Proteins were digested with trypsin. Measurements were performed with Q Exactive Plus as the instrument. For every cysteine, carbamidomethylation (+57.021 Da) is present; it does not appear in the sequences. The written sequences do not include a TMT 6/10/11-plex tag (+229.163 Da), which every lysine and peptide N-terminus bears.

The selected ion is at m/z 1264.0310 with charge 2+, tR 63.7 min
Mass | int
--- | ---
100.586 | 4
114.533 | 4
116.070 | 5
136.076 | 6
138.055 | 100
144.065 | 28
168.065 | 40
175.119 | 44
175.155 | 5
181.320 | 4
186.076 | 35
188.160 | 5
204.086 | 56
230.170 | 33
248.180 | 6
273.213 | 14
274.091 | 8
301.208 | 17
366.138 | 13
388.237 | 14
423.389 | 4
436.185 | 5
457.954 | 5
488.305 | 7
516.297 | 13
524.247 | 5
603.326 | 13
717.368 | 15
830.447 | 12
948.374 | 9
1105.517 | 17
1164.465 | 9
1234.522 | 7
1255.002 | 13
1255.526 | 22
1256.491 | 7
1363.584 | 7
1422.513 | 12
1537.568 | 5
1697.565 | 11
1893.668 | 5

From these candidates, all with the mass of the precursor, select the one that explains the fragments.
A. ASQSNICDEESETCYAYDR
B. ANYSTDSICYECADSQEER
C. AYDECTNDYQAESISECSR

Option A, ASQSNICDEESETCYAYDR.

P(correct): 99%
Peak labels: 136.08 imm Y; 175.12 y1; 230.17 cleaved tag; 273.21 a1; 301.21 b1; 388.24 b2; 436.19 y3-NH3; 488.31 a3; 516.30 b3; 524.25 y4; 603.33 b4; 717.37 b5; 830.45 b6; 948.37 y7; 1105.52 b8; 1164.47 y9; 1255.00 precursor-H2O++; 1255.53 precursor-NH3++; 1363.58 b10; 1537.57 y12